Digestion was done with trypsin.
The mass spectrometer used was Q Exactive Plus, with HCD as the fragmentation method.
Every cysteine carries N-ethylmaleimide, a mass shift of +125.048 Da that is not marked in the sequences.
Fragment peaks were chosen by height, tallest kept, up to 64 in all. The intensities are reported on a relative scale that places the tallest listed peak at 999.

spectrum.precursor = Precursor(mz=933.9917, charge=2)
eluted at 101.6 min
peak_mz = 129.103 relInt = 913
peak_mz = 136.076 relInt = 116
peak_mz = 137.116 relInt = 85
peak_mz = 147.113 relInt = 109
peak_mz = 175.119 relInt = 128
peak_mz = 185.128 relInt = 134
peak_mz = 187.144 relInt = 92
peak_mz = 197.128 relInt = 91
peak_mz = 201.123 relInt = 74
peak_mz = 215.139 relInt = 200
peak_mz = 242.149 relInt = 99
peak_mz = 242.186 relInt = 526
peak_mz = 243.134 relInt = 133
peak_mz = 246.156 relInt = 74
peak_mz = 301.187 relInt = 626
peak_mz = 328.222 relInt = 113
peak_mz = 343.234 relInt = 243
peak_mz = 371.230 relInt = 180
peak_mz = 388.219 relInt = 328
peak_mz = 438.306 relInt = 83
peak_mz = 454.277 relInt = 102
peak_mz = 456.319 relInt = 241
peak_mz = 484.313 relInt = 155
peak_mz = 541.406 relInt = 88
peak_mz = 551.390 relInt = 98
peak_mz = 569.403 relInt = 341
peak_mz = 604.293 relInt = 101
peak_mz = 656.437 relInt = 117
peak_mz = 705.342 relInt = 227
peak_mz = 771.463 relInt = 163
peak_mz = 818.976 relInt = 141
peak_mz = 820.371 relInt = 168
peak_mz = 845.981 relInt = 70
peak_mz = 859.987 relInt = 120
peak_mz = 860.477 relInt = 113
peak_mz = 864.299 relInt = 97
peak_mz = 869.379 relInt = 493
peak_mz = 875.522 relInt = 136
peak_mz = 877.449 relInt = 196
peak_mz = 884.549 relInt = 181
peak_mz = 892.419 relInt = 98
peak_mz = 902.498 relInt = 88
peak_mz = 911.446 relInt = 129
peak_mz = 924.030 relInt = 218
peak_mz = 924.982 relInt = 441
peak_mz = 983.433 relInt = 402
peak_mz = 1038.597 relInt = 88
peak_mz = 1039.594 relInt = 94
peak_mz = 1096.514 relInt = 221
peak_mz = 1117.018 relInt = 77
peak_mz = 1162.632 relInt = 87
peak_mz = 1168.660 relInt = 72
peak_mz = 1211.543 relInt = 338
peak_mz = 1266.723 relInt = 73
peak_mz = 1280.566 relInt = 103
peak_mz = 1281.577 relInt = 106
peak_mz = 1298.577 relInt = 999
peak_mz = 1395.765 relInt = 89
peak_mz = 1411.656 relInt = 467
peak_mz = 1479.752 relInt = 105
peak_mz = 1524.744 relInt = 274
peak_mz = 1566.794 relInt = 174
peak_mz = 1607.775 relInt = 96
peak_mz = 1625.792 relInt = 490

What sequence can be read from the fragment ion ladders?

For precursor m/z 933.9917 and charge 2+: neutral mass 1865.969 Da.

y ladder, starting at 19.018 for water plus a proton, read from the C-terminus:
y1 147.113: +128.095 = K
y3 301.187: +154.074 = possibly G + P
y4 388.219: +87.032 = S
y6 604.293: +216.074 = possibly D + T, or E + S
y7 705.342: +101.049 = T
y8 820.371: +115.029 = D
y9 983.433: +163.062 = Y
y10 1096.514: +113.081 = L/I
y11 1211.543: +115.029 = D
y12 1298.577: +87.034 = S
y13 1411.656: +113.079 = L/I
y14 1524.744: +113.088 = L/I
y15 1625.792: +101.048 = T
From the last y ion up to MH+: 241.18 = possibly K + L/I

b-ion series, N-terminus onward, starting at 1.007 (a proton):
b2 242.186: +241.179 = possibly K + L/I
b3 343.234: +101.048 = T
b4 456.319: +113.085 = L/I
b5 569.403: +113.084 = L/I
b6 656.437: +87.034 = S
b7 771.463: +115.026 = D
b8 884.549: +113.086 = L/I
b10 1162.632: +278.083 = possibly D + Y, or M + M(+15.99)
b? 1479.752: +317.120 = possibly M + W
b? 1566.794: +87.042 = S
From the end of the b ladder to the whole peptide (MH+, less water): 282.17 = unidentified residues

From these steps alone: (241.179 Da)TLLSDLYDT(216.074 Da)S(154.074 Da)K. I and L are not distinguished.

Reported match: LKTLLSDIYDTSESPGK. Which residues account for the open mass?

Gap 241.179 -> LK (241.179)
Gap 216.074 -> SE (216.075)
Gap 154.074 -> PG (154.074)
Its calculated mass is 1865.962 Da, and the precursor gives 1865.969.

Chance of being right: 99%
What each peak is:
  129.103 y1-H2O
  136.076 immonium Y
  147.113 y1
  187.144 int. TL-CO
  197.128 int. TL-H2O
  201.123 int. LS
  215.139 int. TL
  242.186 b2
  301.187 y3
  328.222 int. TLL
  343.234 b3
  388.219 y4
  438.306 b4-H2O
  456.319 b4
  541.406 a5
  551.390 b5-H2O
  569.403 b5
  604.293 y6
  656.437 b6
  705.342 y7
  771.463 b7
  820.371 y8
  877.449 y16++
  884.549 b8
  924.982 parent-H2O++
  983.433 y9
  1096.514 y10
  1162.632 b10
  1211.543 y11
  1280.566 y12-H2O
  1281.577 y12-H2O isotope
  1298.577 y12
  1411.656 y13
  1479.752 b13
  1524.744 y14
  1566.794 b14
  1607.775 y15-H2O
  1625.792 y15